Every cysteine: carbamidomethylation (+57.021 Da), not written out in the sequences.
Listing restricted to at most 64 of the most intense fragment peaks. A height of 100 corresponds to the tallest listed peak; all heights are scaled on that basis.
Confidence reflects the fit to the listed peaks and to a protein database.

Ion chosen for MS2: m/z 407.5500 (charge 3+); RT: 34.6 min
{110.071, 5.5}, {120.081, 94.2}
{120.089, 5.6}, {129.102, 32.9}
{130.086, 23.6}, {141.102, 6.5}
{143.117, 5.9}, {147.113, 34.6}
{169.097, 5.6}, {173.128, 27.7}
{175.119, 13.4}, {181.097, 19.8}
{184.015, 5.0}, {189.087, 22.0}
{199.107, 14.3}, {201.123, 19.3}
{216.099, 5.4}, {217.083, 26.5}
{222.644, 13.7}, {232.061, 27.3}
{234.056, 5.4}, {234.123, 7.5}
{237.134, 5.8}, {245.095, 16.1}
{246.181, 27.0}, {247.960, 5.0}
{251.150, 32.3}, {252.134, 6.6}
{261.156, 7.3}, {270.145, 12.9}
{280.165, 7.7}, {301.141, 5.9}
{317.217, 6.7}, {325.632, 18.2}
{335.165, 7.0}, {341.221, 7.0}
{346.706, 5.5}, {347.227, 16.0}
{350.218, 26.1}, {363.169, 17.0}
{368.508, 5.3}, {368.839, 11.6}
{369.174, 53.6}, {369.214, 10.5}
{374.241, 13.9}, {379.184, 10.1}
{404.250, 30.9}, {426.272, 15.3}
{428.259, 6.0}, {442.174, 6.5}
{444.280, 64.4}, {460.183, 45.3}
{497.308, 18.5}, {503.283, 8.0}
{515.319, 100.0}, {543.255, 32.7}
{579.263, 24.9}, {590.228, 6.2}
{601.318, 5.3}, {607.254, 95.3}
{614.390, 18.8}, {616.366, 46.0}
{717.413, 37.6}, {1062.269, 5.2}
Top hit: M[Oxidation]PTNFVAPTVK (secure, 99%)
PTMs: oxidation on M1; Chemical formula: C55H89N13O16S; Monoisotopic mass: 1219.6271 Da; Error: +0.9 ppm; Explained intensity: 60%; Protein: Protein Daple (CCDC88C, Q9P219); Location: 1724-1734; Species: Homo sapiens; Measured neutral mass: 1219.628 Da
Annotation: {"120.08": "Imm-F", "129.10": "y1-H2O+", "130.09": "y1-NH3+", "141.10": "int. AP-CO", "147.11": "y1+", "169.10": "int. AP", "173.13": "int. TV-CO", "181.10": "b2-CH4SO+", "199.11": "int. PT", "201.12": "int. TV", "216.10": "int. TN", "222.64": "y4++", "245.10": "b2+", "246.18": "y2+", "252.13": "int. APT-H2O", "270.15": "int. APT", "347.23": "y3+", "369.21": "int. VAPT", "426.27": "y4-H2O+", "442.17": "b4-H2O+", "444.28": "y4+", "460.18": "b4+", "497.31": "y5-H2O+", "515.32": "y5+", "543.26": "b5-CH4SO+", "590.23": "b5-NH3+", "607.25": "b5+", "614.39": "y6+"}

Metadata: organism=Homo sapiens. Protein digestion was performed with trypsin. Acquired with HCD fragmentation.